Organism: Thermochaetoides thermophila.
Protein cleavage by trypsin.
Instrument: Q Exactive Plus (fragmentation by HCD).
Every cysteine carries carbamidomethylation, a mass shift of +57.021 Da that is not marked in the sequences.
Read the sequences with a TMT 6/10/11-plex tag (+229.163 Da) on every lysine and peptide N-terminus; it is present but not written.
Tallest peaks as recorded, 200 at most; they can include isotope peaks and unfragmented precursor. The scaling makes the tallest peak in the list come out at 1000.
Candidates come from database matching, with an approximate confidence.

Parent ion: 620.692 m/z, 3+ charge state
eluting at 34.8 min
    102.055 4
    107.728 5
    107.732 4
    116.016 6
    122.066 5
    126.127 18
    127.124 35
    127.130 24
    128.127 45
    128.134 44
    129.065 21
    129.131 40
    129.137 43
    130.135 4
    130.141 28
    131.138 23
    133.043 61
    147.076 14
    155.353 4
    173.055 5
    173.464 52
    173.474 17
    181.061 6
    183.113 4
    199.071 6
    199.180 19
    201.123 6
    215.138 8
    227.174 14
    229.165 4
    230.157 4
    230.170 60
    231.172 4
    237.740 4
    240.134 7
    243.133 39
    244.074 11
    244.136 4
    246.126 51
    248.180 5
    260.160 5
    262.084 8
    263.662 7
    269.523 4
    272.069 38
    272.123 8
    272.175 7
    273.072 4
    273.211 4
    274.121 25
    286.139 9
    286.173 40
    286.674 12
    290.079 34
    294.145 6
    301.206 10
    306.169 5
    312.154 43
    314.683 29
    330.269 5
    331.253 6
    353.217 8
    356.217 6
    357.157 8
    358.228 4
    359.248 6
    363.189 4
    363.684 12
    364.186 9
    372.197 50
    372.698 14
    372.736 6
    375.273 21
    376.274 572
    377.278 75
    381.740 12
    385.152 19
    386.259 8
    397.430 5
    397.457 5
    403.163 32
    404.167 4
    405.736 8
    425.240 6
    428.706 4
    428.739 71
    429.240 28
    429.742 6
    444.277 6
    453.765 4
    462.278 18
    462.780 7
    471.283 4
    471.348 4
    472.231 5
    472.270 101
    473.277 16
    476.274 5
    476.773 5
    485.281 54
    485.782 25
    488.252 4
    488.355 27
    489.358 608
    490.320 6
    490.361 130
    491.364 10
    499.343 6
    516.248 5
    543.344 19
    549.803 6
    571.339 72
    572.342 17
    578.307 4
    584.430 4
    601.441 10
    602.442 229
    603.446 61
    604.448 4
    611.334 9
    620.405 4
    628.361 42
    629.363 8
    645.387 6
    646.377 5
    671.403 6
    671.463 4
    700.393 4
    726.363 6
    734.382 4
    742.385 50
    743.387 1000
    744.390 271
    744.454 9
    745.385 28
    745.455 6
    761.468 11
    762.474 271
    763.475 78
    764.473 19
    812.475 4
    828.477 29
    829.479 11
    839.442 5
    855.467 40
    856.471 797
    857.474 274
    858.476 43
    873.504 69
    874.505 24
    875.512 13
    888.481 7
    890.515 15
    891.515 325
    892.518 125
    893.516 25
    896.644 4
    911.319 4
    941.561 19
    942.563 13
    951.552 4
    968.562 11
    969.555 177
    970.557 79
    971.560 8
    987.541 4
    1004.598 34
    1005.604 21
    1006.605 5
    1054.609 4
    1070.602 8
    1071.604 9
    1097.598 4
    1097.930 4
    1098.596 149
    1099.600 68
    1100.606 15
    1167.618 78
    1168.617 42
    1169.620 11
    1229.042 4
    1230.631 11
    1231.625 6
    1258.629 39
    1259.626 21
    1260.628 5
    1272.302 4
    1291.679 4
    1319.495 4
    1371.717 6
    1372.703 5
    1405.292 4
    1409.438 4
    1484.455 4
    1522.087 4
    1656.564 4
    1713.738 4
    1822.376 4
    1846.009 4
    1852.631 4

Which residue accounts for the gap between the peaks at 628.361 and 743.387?
Measured gap 115.026 versus residue mass 115.027: a match to aspartate (D).

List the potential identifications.
  AGNVGDLIECLIK 99%

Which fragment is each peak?
b6	743.387
b7	856.471
y2	489.358
y1	376.274
y5	891.515
b7+i	857.474
y4	762.474
b6+i	744.390
y3	602.442
b8	969.555
b9	1098.596
y2+i	490.361
y5+i	892.518
b3	472.270
b8+i	970.557
y4+i	763.475
y1+i	377.278
b4	571.339
y5-H2O	873.504
b9+i	1099.600
imm. C(cam)	133.043
y3+i	603.446
cleaved tag	230.170
internal CL-CO	246.126
tag reporter	128.127
tag reporter	128.134
tag reporter	129.137
b7+2i	858.476
b5	628.361
tag reporter	129.131
b10	1258.629
internal IE	243.133
internal EC-H2O	272.069
tag reporter	127.124
internal EC	290.079
y6	1004.598
internal IEC	403.163
a7	828.477
tag reporter	130.141
internal CL	274.121
y5+2i	893.516
y5-H2O+i	874.505
tag reporter	127.130
tag reporter	131.138
y6+i	1005.604
b10+i	1259.626
a4	543.344
internal IEC-H2O	385.152
a8	941.561
y4+2i	764.473
internal LI-CO	199.180
tag reporter	126.127
b4+i	572.342
b3+i	473.277
b9+2i	1100.606
internal LI	227.174
a8+i	942.563
y5-H2O+2i	875.512
y4²⁺	381.740
a10	1230.631
a7+i	829.479
b1	301.206
y2+2i	491.364
b5-NH3	611.334
internal GDL	286.139
a9+i	1071.604
internal IE-CO	215.138
b5+i	629.363
b8+2i	971.560
internal EC-CO	262.084
a9	1070.602
internal VGD	272.123
y1-NH3	359.248
a10+i	1231.625
b6-NH3	726.363
internal LIE	356.217
b11	1371.717
a3	444.277
y6+2i	1006.605
internal LIEC	516.248
b7-NH3	839.442
internal GD	173.055
b10+2i	1260.628
b2	358.228
cleaved tag+i	231.172
y2-H2O	471.348
b8-H2O	951.552
y3-H2O	584.430
y3+2i	604.448
a1	273.211
internal IE+i	244.136
internal IEC+i	404.167
tag reporter	130.135
imm. E	102.055
internal EC-H2O+i	273.072

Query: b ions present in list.
b1, b2, b3, b4, b5, b6, b7, b8, b9, b10 and b11.